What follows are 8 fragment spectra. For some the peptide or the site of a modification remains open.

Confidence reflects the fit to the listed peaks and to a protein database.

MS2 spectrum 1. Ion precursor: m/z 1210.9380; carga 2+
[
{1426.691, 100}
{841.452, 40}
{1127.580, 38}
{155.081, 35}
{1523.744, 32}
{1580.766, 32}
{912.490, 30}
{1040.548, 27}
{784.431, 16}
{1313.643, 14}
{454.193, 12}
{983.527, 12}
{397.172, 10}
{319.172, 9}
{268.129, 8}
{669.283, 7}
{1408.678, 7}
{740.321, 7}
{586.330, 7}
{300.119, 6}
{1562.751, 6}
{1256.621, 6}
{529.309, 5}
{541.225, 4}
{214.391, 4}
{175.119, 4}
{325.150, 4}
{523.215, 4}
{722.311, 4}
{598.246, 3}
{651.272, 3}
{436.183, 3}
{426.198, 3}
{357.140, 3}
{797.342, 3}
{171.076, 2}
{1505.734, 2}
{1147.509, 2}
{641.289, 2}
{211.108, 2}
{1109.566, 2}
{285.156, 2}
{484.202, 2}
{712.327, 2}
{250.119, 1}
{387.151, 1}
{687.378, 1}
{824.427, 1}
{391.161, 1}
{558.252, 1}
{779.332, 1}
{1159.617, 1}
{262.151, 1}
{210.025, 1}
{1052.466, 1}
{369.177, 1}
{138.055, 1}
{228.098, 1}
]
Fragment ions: none made
First choice: unknown

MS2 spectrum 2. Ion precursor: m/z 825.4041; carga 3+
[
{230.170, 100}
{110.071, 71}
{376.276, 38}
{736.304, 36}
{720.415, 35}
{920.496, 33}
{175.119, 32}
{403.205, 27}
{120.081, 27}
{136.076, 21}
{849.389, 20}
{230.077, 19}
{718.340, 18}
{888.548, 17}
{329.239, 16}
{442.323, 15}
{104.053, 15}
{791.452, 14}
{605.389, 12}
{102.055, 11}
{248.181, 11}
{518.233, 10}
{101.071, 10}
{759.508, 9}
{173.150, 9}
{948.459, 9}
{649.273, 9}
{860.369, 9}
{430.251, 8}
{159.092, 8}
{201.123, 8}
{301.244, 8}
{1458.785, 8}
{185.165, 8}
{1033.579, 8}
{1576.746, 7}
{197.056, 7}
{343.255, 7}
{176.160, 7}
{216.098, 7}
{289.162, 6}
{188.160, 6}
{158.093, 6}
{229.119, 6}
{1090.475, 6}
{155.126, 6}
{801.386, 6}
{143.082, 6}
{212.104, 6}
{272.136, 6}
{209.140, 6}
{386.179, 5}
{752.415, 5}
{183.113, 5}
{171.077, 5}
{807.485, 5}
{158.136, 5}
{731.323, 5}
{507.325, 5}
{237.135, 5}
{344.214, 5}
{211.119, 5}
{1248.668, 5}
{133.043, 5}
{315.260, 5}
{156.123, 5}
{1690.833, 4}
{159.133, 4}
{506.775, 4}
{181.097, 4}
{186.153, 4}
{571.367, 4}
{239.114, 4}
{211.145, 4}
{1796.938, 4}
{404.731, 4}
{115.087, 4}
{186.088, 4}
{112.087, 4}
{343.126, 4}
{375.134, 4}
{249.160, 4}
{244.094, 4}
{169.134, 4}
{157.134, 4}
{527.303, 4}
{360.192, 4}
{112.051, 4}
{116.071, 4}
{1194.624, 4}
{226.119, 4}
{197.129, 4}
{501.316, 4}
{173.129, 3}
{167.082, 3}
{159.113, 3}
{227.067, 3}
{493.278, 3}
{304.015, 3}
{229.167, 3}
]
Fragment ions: none made
First choice: unknown

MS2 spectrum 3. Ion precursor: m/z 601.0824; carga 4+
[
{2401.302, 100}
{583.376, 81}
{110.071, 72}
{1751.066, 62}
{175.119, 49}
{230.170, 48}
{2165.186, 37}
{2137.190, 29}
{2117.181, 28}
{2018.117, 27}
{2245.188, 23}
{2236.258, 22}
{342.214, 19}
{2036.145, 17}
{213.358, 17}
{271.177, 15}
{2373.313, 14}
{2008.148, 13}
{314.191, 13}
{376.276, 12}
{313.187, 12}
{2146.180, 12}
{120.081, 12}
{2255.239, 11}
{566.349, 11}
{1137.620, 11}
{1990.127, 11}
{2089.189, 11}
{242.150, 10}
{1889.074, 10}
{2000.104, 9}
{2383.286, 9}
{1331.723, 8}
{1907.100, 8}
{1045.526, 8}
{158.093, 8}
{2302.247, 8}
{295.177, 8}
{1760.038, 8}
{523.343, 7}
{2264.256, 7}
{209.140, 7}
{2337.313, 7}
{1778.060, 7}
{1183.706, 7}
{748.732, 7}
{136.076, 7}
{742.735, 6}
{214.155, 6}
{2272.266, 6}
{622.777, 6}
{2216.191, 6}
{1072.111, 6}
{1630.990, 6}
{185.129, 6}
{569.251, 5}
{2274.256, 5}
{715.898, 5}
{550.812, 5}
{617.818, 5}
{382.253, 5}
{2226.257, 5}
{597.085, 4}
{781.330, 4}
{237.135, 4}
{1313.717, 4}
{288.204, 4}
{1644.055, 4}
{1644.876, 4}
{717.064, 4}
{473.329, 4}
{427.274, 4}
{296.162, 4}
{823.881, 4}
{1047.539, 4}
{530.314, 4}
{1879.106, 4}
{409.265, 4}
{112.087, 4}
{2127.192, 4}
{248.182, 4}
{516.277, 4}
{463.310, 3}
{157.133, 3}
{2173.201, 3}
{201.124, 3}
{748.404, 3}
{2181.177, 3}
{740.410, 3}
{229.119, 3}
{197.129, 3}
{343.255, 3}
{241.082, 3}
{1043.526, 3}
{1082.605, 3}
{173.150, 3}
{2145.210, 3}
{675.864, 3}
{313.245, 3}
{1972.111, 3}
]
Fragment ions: none made
First choice: no peptide assigned

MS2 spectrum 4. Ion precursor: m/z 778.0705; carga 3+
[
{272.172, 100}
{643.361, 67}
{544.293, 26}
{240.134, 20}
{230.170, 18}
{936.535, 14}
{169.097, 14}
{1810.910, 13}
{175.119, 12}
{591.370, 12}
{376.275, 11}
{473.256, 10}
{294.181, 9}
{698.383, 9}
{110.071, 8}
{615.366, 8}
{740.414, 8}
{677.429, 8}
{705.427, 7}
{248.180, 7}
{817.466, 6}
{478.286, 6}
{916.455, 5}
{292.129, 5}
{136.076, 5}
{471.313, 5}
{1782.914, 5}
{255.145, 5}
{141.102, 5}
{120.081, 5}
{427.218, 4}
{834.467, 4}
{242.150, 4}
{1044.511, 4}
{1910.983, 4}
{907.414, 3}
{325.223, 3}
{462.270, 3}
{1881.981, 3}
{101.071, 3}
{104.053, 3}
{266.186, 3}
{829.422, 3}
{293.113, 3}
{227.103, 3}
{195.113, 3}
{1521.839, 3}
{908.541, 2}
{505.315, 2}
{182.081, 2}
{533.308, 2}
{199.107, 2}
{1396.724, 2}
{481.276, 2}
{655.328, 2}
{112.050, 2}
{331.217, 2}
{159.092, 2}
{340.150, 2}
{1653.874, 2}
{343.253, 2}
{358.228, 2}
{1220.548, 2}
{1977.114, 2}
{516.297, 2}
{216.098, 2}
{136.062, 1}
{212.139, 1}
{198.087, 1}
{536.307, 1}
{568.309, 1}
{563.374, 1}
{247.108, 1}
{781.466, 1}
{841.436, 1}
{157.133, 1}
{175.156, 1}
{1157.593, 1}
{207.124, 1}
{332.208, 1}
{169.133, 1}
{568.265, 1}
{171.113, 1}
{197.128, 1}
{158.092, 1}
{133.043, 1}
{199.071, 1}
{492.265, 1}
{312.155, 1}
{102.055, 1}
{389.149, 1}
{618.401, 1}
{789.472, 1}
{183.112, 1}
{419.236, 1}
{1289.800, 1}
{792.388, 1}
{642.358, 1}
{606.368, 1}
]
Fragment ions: none made
First choice: no confident match

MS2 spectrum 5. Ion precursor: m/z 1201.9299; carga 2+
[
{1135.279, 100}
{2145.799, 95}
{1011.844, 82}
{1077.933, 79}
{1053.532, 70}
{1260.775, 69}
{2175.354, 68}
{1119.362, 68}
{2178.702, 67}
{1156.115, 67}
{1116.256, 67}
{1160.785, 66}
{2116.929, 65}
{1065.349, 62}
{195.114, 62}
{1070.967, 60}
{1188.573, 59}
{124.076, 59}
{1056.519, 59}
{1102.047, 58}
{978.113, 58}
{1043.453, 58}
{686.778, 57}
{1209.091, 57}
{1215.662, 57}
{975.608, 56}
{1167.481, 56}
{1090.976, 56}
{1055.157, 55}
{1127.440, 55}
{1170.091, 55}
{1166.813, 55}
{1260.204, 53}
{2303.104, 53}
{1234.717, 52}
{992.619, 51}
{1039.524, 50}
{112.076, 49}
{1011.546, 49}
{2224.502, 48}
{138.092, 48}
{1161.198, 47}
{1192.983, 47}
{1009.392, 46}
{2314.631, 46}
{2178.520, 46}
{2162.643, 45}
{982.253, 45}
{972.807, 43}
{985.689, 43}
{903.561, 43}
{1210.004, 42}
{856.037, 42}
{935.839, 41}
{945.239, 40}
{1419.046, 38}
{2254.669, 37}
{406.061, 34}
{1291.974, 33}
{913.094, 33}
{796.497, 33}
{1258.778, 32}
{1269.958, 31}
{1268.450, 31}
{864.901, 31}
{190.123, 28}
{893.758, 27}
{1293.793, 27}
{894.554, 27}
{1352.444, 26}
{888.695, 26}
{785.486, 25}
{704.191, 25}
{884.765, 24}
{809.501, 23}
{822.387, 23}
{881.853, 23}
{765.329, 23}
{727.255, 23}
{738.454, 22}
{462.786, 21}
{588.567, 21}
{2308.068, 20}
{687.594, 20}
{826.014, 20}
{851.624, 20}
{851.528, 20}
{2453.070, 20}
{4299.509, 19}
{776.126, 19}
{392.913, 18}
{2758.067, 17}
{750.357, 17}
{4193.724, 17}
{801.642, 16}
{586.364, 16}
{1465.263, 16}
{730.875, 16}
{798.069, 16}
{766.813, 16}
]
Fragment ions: none made
First choice: no reliable match

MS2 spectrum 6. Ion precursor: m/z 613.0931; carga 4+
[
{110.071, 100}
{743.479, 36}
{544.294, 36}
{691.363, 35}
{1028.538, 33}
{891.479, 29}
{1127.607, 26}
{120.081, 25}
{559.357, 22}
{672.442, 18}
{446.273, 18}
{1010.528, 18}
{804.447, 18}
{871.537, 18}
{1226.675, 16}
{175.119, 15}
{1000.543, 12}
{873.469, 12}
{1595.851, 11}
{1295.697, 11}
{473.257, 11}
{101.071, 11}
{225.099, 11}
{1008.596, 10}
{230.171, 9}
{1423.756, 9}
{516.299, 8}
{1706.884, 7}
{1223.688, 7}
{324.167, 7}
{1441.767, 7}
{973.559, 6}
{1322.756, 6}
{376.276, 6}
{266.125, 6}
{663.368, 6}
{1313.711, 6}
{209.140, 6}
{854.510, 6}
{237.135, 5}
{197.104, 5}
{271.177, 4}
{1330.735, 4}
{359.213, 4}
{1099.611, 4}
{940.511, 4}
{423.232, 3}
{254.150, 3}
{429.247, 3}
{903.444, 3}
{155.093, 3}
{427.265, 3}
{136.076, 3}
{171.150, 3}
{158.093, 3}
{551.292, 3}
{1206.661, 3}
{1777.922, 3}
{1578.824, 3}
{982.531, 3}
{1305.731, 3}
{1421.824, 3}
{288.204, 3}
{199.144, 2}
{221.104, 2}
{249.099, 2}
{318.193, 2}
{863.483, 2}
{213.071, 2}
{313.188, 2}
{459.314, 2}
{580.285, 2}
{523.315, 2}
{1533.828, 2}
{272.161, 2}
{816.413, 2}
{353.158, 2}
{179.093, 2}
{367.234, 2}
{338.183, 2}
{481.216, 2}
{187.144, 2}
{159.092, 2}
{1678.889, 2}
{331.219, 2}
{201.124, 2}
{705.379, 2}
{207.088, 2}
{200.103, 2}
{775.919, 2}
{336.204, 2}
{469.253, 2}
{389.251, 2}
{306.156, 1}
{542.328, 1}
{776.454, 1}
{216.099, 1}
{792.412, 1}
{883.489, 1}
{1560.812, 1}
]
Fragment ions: none made
First choice: no peptide assigned

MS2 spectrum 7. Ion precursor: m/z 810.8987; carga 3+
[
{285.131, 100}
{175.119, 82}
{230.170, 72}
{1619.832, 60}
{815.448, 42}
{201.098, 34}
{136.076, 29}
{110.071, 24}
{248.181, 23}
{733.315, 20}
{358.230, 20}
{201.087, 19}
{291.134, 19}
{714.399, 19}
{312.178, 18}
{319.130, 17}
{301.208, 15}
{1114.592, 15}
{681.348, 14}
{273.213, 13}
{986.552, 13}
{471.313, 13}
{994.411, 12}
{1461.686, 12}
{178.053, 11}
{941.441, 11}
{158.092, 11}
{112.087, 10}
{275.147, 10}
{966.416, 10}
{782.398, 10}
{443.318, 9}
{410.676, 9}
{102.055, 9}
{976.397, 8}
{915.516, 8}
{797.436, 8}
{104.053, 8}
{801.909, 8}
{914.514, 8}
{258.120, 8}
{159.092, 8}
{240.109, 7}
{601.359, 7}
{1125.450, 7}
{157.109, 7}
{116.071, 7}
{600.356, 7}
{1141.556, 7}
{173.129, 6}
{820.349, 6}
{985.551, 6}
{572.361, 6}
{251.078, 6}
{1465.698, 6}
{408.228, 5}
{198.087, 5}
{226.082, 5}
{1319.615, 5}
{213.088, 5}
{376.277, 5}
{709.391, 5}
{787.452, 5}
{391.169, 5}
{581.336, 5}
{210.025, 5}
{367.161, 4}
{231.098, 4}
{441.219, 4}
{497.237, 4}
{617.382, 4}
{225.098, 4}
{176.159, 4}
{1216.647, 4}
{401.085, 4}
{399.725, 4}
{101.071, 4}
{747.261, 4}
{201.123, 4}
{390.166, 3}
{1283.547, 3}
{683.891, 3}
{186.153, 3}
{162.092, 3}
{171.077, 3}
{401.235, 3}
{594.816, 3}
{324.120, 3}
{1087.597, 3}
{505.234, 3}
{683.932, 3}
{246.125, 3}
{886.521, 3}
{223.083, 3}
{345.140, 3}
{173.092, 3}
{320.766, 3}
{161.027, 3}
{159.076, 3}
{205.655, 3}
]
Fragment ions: none made
First choice: unassigned

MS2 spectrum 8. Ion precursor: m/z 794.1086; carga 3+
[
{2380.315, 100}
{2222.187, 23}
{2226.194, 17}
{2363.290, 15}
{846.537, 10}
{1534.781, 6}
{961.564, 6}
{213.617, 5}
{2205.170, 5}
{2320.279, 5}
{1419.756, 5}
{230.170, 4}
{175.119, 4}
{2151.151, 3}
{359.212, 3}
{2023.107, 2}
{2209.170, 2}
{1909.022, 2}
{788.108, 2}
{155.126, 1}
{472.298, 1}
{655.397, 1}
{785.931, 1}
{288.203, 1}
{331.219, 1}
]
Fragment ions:
175.119	y1
288.203	y2
846.537	y5
961.564	y6
1909.022	y12
359.212	b1
472.298	b2
1419.756	b8
1534.781	b9
331.219	a1
788.108	prec-H2O+++
2380.315	prec
230.170	cleaved tag
First choice: (+229.16)-EISMQK(+229.16)EDDSK(+229.16)NLR, 0.90
Error: +0.1 ppm | Explained intensity: 64% | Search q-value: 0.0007 | Taxon: Homo sapiens

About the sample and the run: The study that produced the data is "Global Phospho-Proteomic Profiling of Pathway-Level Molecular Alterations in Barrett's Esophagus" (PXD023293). The sample derives from Homo sapiens. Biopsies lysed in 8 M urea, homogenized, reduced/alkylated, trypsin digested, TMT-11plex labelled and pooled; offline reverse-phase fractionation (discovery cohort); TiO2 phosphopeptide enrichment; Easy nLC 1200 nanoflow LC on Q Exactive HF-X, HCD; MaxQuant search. The digesting enzyme was trypsin. The measurements were made on Q Exactive HF-X. The peak lists were processed by MaxQuant, which moves fragments of known charge to their 1+ m/z.